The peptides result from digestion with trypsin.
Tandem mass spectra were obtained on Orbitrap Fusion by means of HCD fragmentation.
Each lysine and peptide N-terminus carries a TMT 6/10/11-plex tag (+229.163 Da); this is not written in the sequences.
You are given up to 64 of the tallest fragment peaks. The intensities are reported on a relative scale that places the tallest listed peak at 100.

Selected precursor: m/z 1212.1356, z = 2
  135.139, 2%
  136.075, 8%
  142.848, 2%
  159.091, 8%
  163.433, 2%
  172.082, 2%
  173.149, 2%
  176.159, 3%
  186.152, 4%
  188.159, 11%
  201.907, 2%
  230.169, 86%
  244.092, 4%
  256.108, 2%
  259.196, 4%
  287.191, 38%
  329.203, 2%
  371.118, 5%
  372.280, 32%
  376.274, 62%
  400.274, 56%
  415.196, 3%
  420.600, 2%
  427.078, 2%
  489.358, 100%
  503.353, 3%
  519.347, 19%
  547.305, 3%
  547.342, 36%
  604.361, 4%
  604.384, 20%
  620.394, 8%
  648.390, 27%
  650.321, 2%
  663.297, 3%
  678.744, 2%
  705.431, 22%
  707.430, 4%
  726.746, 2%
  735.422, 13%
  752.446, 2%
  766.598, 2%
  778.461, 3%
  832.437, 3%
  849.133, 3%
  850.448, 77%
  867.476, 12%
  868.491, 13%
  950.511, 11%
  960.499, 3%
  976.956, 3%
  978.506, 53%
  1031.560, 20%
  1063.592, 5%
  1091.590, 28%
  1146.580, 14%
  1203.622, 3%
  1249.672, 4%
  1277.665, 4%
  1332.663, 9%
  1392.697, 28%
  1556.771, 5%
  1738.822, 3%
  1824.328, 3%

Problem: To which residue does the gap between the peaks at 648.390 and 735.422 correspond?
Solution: The observed gap, 87.032, agrees with the residue mass of serine (S), 87.032.

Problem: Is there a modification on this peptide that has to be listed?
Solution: No, there is none to report.

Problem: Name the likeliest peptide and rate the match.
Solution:
  GLFTSDQLWDYYTDLK (prob. 90%)

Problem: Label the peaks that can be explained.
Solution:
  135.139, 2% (?)
  136.075, 8% (Imm-Y)
  142.848, 2% (?)
  159.091, 8% (Imm-W)
  163.433, 2% (?)
  172.082, 2% (?)
  173.149, 2% (?)
  176.159, 3% (?)
  186.152, 4% (?)
  188.159, 11% (?)
  201.907, 2% (?)
  230.169, 86% (whole tag)
  244.092, 4% (internal DQ)
  256.108, 2% (?)
  259.196, 4% (a1)
  287.191, 38% (b1)
  329.203, 2% (?)
  371.118, 5% (?)
  372.280, 32% (a2)
  376.274, 62% (y1)
  400.274, 56% (b2)
  415.196, 3% (internal LWD)
  420.600, 2% (?)
  427.078, 2% (?)
  489.358, 100% (y2)
  503.353, 3% (?)
  519.347, 19% (a3)
  547.305, 3% (?)
  547.342, 36% (b3)
  604.361, 4% (?)
  604.384, 20% (y3)
  620.394, 8% (a4)
  648.390, 27% (b4)
  650.321, 2% (?)
  663.297, 3% (?)
  678.744, 2% (?)
  705.431, 22% (y4)
  707.430, 4% (a5)
  726.746, 2% (?)
  735.422, 13% (b5)
  752.446, 2% (?)
  766.598, 2% (?)
  778.461, 3% (?)
  832.437, 3% (b6-H2O)
  849.133, 3% (?)
  850.448, 77% (b6)
  867.476, 12% (?)
  868.491, 13% (y5)
  950.511, 11% (a7)
  960.499, 3% (b7-H2O)
  976.956, 3% (?)
  978.506, 53% (b7)
  1031.560, 20% (y6)
  1063.592, 5% (a8)
  1091.590, 28% (b8)
  1146.580, 14% (y7)
  1203.622, 3% (precursor-NH3^2+)
  1249.672, 4% (a9)
  1277.665, 4% (b9)
  1332.663, 9% (y8)
  1392.697, 28% (b10)
  1556.771, 5% (y10-NH3)
  1738.822, 3% (?)
  1824.328, 3% (?)

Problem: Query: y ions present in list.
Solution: y1, y2, y3, y4, y5, y6, y7 and y8.

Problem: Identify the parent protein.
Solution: Glutamate synthase [NADH] (Glts, M9NFH8), residues 265 to 280.

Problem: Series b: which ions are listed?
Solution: b1, b2, b3, b4, b5, b6, b7, b8, b9 and b10.